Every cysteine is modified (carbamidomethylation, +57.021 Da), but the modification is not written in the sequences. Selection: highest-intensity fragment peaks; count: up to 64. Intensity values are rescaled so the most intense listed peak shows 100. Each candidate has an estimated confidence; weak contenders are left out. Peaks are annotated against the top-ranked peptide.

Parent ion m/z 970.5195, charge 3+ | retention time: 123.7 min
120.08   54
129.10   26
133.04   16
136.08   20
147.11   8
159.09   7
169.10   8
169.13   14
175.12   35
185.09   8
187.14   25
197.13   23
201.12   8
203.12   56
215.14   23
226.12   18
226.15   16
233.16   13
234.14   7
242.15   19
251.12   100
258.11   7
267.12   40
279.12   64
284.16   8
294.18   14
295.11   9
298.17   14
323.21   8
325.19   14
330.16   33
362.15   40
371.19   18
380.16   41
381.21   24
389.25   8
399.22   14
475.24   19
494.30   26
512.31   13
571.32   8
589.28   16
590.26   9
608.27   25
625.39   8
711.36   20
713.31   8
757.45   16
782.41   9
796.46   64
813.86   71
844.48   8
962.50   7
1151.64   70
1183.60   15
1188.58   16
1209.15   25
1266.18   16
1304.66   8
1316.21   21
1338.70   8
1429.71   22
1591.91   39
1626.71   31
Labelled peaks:
y(1)	147.11
y(2)	234.14
y(14)	1591.91
y(14)++	796.46
y(21)++	1151.64
y(22)++	1209.15
y(24)++	1316.21
b(2)	279.12
b(3)	380.16
b(5)	608.27
b(24)++	1338.70
y(1)-H2O	129.10
y(15)-NH3++	844.48
b(3)-H2O	362.15
b(4)-H2O	475.24
b(5)-H2O	590.26
a(2)	251.12
int(PV-CO)	169.13
int(TL-CO)	187.14
int(PV)	197.13
int(IS)	201.12
int(TL)	215.14
int(PQ)	226.12
int(PK)	226.15
int(LQ)	242.15
int(PVS)	284.16
int(PPK)	323.21
int(TLD)	330.16
F immonium	120.08
Candidates:
1. FMTLDPVSQDALPPKQNPQTLQLISK (0.90)
PTMs: none
Monoisotopic mass: 2908.5368 Da
Bond coverage: 7 of 25
Protein's organism: Homo sapiens

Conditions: Organism: Homo sapiens. Recorded for this sample: method: strong cation exchange fractionation; extract: strong cation exchange peptide fraction; fraction: SCX fraction 5. For digestion, trypsin was used. For these spectra the fragmentation method was HCD.